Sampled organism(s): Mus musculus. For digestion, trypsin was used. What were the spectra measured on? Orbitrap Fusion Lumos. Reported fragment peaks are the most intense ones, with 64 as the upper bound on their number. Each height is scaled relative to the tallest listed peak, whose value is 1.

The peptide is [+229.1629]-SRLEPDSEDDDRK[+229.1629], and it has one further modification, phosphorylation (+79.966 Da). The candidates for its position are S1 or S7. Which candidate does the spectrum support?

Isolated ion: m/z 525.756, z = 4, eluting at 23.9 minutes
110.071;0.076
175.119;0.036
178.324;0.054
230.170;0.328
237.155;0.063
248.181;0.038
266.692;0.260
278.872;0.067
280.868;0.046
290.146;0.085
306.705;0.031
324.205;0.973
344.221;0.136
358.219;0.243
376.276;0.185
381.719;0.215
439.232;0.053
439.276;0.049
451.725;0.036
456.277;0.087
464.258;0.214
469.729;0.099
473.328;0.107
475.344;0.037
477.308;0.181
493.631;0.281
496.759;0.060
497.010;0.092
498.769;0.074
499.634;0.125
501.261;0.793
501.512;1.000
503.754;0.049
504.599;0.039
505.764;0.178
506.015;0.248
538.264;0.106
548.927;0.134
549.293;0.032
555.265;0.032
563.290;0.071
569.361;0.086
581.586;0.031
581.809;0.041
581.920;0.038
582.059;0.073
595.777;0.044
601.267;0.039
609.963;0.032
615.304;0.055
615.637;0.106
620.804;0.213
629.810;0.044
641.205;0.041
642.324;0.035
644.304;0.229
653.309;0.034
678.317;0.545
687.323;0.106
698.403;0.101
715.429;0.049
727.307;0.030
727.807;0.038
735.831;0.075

site: S7 | peptide: [+229.1629]-SRLEPDS[+79.9663]EDDDRK[+229.1629]. When tested against b2^2 at 237.155, b4^2 at 358.219 and b6^2 at 464.258, the placement at S7 holds and the placement at S1 does not.

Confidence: 0.99
Annotation:
ion	m/z
y1	376.276
y2^2	266.692
y3^2	324.205
y4^2	381.719
y5^2	439.232
y6^2	503.754
b2^2	237.155
b4	715.429
b4^2	358.219
b6^2	464.258
b10^2	727.307
y7-98^2	538.264
y8-98^2	595.777
y9-98^2	644.304
b2-17	456.277
b3-17	569.361
b4-17	698.403
b7-98^2	498.769
b8-98^2	563.290
b9-98^2	620.804
b10-98^2	678.317
b11-98^2	735.831
p-98^4	501.261
cleaved tag	230.170
p-98^4 M+1	501.512
b10^2 M+1	727.807